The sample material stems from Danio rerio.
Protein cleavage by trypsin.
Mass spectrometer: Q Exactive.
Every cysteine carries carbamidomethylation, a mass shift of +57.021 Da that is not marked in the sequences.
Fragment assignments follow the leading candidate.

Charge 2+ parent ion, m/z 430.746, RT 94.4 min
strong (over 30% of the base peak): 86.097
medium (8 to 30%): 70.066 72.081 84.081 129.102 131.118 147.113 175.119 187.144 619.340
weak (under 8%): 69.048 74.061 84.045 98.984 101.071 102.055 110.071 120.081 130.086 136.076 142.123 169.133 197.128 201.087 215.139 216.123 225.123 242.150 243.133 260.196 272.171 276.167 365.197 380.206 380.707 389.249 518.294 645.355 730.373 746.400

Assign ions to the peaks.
{"74.061": "imm T", "84.045": "imm E-18", "86.097": "imm L/I", "101.071": "imm Q", "102.055": "imm E", "175.119": "y1", "187.144": "internal-LT-28", "197.128": "internal-LT-18", "215.139": "internal-LT", "225.123": "b2-17", "242.150": "b2", "243.133": "internal-EL", "276.167": "y2", "365.197": "y6-18^2", "389.249": "y3", "518.294": "y4", "619.340": "y5", "730.373": "y6-17"}

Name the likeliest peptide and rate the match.
LQTELTR
Certainty: very strong, 99%

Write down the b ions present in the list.
b2.